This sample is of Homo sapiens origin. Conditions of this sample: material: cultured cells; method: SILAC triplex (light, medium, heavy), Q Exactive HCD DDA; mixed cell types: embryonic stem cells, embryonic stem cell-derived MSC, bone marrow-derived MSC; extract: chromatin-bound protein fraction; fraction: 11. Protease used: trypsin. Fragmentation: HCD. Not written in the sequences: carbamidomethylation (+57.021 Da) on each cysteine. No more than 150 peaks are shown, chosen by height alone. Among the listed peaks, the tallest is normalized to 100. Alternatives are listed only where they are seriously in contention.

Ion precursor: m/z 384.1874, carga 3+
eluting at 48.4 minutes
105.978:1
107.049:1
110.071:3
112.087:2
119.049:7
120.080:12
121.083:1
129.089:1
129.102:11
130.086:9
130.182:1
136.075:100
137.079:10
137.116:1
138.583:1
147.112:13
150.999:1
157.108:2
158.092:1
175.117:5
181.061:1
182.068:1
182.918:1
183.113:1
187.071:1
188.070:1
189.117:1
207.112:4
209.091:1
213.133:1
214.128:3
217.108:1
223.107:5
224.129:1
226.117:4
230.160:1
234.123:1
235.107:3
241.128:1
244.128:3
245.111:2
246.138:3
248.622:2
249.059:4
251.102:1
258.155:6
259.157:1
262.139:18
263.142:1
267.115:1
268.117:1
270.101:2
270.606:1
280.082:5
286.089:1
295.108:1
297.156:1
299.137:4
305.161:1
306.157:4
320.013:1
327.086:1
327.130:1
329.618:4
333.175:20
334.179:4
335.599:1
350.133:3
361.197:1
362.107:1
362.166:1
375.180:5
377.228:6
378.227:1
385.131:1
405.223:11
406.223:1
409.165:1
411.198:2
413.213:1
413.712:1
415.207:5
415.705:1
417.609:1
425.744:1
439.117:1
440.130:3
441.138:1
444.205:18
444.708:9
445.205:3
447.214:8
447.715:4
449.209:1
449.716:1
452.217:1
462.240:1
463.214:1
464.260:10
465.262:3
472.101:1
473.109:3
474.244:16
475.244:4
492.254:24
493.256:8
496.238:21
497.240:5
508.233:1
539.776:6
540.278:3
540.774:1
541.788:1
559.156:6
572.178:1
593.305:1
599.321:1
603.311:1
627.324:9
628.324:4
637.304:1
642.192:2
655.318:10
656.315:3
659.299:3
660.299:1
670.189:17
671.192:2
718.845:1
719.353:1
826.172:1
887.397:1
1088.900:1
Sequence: RTFSYYADK [99%]
Modified residues: none
Precursor mass error: -4.4 ppm
Bond coverage: 7 of 8
From protein: Pleckstrin homology-like domain family B member 2 (PHLDB2, Q86SQ0)
Position in protein: 1172-1180
Species: Homo sapiens
Observed mass: 1149.540 Da
Order not shown by the fragments: R1-T2
Peak identities: 112.087 is imm. R-NH3 | 120.080 is imm. F | 121.083 is imm. F M+1 | 129.102 is y1-H2O | 130.086 is y1-NH3 | 136.075 is imm. Y | 137.079 is imm. Y M+1 | 147.112 is y1 | 187.071 is internal AD | 207.112 is internal FS-CO | 223.107 is internal SY-CO | 230.160 is a2 | 235.107 is internal FS | 241.128 is b2-NH3 | 244.128 is y2-H2O | 245.111 is y2-NH3 | 248.622 is y4++ | 251.102 is internal SY | 258.155 is b2 | 259.157 is b2 M+1 | 262.139 is y2 | 263.142 is y2 M+1 | 333.175 is y3 | 334.179 is y3 M+1 | 350.133 is internal YAD | 377.228 is a3 | 405.223 is b3 | 406.223 is b3 M+1 | 464.260 is a4 | 465.262 is a4 M+1 | 474.244 is b4-H2O | 475.244 is b4-H2O M+1 | 492.254 is b4 | 493.256 is b4 M+1 | 496.238 is y4 | 497.240 is y4 M+1 | 627.324 is a5 | 628.324 is a5 M+1 | 637.304 is b5-H2O | 655.318 is b5 | 659.299 is y5 | 660.299 is y5 M+1